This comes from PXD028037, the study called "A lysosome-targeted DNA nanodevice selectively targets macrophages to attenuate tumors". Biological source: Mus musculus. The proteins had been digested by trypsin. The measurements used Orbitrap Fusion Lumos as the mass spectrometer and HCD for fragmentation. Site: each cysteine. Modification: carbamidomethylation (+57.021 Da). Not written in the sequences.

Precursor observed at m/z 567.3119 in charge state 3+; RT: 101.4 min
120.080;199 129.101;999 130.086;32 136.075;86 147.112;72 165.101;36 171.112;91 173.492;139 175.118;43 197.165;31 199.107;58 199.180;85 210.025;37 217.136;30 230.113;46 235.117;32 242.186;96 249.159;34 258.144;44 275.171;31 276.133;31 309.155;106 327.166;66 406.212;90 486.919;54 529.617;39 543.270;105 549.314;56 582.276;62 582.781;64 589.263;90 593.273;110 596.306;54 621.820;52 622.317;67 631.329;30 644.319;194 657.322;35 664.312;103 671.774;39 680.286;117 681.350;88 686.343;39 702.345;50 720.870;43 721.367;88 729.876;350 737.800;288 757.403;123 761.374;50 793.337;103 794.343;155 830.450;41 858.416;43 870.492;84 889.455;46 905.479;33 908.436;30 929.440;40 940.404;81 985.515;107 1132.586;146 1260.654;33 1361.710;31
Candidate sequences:
- LKPTQFDLLTHMQK, 0.99
Mods: none | Formula: C77H126N20O21S | Precursor error: +0.7 ppm | Intensity explained: 60% | Bonds covered: 13 of 13 | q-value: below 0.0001 | Order taken from the database: none
Fragment assignments: 120.080 [immonium F] | 129.101 [y1-H2O] | 130.086 [y1-NH3] | 147.112 [y1] | 242.186 [b2] | 258.144 [y2-NH3] | 275.171 [y2] | 309.155 [PTQ-H2O internal] | 327.166 [PTQ internal] | 406.212 [y3] | 486.919 [y12^3] | 529.617 [y13^3] | 543.270 [y4] | 589.263 [PTQFD internal] | 621.820 [y10-H2O^2] | 622.317 [y10-NH3^2] | 644.319 [y5] | 681.350 [y11^2] | 702.345 [PTQFDL internal] | 720.870 [y12-H2O^2] | 721.367 [y12-NH3^2] | 729.876 [y12^2] | 757.403 [y6] | 830.450 [b7] | 870.492 [y7] | 985.515 [y8] | 1132.586 [y9] | 1260.654 [y10] | 1361.710 [y11]